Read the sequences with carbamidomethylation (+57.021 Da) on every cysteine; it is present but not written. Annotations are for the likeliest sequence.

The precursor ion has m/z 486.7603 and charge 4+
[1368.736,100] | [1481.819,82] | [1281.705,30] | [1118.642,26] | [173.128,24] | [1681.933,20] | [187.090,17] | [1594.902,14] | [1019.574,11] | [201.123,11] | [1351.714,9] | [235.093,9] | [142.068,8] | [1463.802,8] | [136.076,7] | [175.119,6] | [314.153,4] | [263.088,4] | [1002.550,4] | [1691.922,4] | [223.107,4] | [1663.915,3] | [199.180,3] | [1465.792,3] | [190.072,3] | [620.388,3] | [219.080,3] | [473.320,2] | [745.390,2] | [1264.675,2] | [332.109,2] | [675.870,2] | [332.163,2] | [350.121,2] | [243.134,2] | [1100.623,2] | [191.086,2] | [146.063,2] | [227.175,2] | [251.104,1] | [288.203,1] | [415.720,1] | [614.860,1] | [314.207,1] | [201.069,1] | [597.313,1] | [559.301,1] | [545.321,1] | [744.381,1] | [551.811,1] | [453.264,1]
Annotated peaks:
* 1368.736 = y11
* 1481.819 = y12
* 1281.705 = y10
* 1118.642 = y9
* 173.128 = int(SL-CO)
* 1681.933 = y14
* 1594.902 = y13
* 1019.574 = y8
* 201.123 = int(SL)
* 1351.714 = y11-NH3
* 235.093 = a2
* 1463.802 = y12-H2O
* 136.076 = immonium Y
* 175.119 = y1
* 314.153 = int(MSL-H2O)
* 263.088 = b2
* 1002.550 = y8-NH3
* 223.107 = int(SY-CO)
* 1663.915 = y14-H2O
* 199.180 = int(LL-CO)
* 620.388 = y5
* 219.080 = int(MS)
* 473.320 = y4
* 1264.675 = y10-NH3
* 332.109 = b3-H2O
* 675.870 = y11-H2O²⁺
* 332.163 = int(MSL)
* 350.121 = b3
* 1100.623 = y9-H2O
* 191.086 = int(MS-CO)
* 227.175 = int(LL)
* 251.104 = int(SY)
* 288.203 = y2
* 314.207 = int(SLL)
* 201.069 = int(MS-H2O)
* 453.264 = y7²⁺
Proposed peptide: MMSLLSYVNREFGKLR - 0.99
Modifications: none; Chemical formula: C86H142N24O23S2; Precursor mass error: -0.0 ppm; Cleavages seen: 12 of 15; Measured neutral mass: 1943.012 Da; Residues the ladder does not order: R10-E11, G13-K14

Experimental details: Organism of origin: Nematostella vectensis. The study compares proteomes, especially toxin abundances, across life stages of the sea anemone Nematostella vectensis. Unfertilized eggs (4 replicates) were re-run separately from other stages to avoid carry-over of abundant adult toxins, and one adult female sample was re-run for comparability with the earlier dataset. Protease used: trypsin. Run on Q Exactive. Processing: isotope clusters collapsed and converted to charge 1; other peaks left as measured.